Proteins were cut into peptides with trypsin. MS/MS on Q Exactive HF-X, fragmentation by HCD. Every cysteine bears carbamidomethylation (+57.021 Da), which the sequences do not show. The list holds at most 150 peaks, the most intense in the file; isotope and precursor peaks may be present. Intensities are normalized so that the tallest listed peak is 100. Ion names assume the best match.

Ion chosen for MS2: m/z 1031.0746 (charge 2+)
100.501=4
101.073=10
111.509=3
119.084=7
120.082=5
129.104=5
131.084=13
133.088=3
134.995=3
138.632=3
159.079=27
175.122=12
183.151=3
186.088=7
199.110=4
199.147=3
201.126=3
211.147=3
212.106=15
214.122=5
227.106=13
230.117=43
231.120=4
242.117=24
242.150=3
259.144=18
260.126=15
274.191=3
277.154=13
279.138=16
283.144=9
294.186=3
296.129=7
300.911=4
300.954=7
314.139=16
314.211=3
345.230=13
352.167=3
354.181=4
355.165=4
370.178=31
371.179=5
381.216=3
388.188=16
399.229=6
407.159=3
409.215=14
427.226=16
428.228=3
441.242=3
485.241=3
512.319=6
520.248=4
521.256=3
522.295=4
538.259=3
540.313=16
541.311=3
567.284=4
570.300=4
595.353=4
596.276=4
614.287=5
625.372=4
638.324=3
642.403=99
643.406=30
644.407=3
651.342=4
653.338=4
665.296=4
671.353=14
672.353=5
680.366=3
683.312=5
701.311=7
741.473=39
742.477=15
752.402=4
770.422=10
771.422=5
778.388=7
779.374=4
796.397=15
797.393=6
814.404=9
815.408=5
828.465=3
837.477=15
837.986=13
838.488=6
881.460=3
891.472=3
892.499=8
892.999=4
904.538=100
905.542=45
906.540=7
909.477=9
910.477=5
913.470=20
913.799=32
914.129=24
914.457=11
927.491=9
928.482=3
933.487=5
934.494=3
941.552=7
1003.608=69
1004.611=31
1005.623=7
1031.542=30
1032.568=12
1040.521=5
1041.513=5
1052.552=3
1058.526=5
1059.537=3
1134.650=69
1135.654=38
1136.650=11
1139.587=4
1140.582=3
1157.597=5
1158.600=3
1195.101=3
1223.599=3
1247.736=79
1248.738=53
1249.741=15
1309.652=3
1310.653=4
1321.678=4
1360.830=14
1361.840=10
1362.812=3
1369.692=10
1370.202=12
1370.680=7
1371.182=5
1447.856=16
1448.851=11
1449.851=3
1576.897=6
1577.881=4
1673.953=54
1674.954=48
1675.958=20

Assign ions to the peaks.
101.073  Q immonium
131.084  a2
159.079  b2
175.122  y1
199.110  int(PT)
201.126  int(SI)
212.106  int(TQ-H2O)
227.106  int(PE)
230.117  int(TQ)
231.120  int(MV)
242.117  b3-H2O
260.126  b3
274.191  y2
296.129  int(PES-H2O)
314.139  int(PES)
314.211  int(SIL)
345.230  y3
355.165  int(QPE)
370.178  b4-H2O
371.179  b4-H2O M+1
388.188  b4
427.226  int(PESI)
428.228  int(PESI) M+1
485.241  b5
540.313  int(PESIL)
541.311  int(PESIL) M+1
596.276  b6-H2O
614.287  b6
625.372  y6-NH3
642.403  y6
643.406  y6 M+1
644.407  y6 M+2
671.353  int(PESILM)
672.353  int(PESILM) M+1
683.312  b7-H2O
741.473  y7
742.477  y7 M+1
796.397  b8-H2O
797.393  b8-H2O M+1
814.404  b8
815.408  b8 M+1
837.477  y15^2
837.986  y15^2 M+1
838.488  y15^2 M+2
892.499  y16-H2O^2
892.999  y16-H2O^2 M+1
904.538  y8
905.542  y8 M+1
906.540  y8 M+2
909.477  b9-H2O
910.477  b9-H2O M+1
927.491  b9
1003.608  y9
1004.611  y9 M+1
1005.623  y9 M+2
1040.521  b10-H2O
1058.526  b10
1059.537  b10 M+1
1134.650  y10
1135.654  y10 M+1
1136.650  y10 M+2
1139.587  b11-H2O
1140.582  b11-H2O M+1
1157.597  b11
1158.600  b11 M+1
1247.736  y11
1248.738  y11 M+1
1249.741  y11 M+2
1360.830  y12
1361.840  y12 M+1
1447.856  y13
1448.851  y13 M+1
1449.851  y13 M+2
1576.897  y14
1673.953  y15
1674.954  y15 M+1
1675.958  y15 M+2

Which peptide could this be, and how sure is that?
SATQPESILMVYVPTVAVR
Assignment confidence: 99%

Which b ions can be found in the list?
b2, b3, b4, b5, b6, b8, b9, b10 and b11.

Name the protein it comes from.
ABC membrane transporter (ATP-binding protein) required for cytochrome bb' function (cydD, A0A2X0SF69, Brochothrix thermosphacta), residues 46 to 64; number of other genes with the same peptide: 1.

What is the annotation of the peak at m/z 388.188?
Ion: b4. m/z: 388.188. Corresponds to the first 4 residues (SATQ), charge 1+.

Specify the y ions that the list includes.
y1, y2, y3, y6, y7, y8, y9, y10, y11, y12, y13, y14 and y15.